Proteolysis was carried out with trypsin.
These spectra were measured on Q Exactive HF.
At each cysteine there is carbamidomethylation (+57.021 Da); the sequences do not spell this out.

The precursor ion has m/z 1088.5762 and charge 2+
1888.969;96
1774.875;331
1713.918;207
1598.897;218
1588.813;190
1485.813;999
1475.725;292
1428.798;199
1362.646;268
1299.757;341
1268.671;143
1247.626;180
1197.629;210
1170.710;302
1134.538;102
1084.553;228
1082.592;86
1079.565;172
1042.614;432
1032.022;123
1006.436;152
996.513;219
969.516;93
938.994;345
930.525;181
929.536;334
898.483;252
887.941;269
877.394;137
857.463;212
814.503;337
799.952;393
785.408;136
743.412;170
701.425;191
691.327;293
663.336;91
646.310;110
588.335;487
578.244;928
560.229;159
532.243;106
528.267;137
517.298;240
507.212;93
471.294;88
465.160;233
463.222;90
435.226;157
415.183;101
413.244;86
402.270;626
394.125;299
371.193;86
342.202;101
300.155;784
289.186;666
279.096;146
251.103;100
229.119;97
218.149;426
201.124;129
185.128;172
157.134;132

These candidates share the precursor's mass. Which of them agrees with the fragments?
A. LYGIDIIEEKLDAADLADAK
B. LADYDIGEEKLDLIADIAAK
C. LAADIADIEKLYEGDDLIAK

B, LADYDIGEEKLDLIADIAAK.

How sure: high, 99%
Peak labels:
- a2, 157.134
- b2, 185.128
- y2-NH3, 201.124
- y2, 218.149
- internal DI, 229.119
- internal DY-CO, 251.103
- internal DY, 279.096
- y3, 289.186
- b3, 300.155
- internal LDL, 342.202
- internal ADIA, 371.193
- internal DYD, 394.125
- y4, 402.270
- internal DIGE, 415.183
- a4, 435.226
- b4, 463.222
- internal ADYD, 465.160
- y5, 517.298
- b5-H2O, 560.229
- b5, 578.244
- y6, 588.335
- a6, 663.336
- b6, 691.327
- y7, 701.425
- y14++, 743.412
- y15++, 799.952
- y8, 814.503
- y16++, 857.463
- b8, 877.394
- b16++, 887.941
- y9, 929.536
- y17++, 938.994
- y18++, 996.513
- b9, 1006.436
- y19++, 1032.022
- y10, 1042.614
- parent-H2O++, 1079.565
- b10, 1134.538
- y11, 1170.710
- b11, 1247.626
- y12, 1299.757
- b12, 1362.646
- y13, 1428.798
- b13, 1475.725
- y14, 1485.813
- b14, 1588.813
- y15, 1598.897
- y16, 1713.918
- b16, 1774.875